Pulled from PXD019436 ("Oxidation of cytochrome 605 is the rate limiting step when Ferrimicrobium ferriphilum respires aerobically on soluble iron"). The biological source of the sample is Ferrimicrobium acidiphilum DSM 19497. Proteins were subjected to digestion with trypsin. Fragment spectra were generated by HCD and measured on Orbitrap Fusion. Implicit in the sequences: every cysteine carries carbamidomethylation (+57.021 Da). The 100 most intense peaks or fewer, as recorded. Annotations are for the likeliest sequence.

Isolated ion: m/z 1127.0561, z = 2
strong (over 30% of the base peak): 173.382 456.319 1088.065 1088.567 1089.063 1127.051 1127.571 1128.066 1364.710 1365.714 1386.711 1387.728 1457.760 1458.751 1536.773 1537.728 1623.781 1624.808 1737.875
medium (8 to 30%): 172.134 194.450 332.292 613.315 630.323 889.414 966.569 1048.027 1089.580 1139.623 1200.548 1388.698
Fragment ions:
- 456.32: y4
- 966.57: y8
- 1364.71: y12
- 1536.77: y14 +GD
- 1623.78: y15 +S
- 630.32: b6
- 889.41: b9 +SGD
- 1365.71: y12 isotope
First choice: GQALM(ox)LSGDPQ(deam)GDSLFYPIVK - fair, 80%
Neutral mass: 2252.098 Da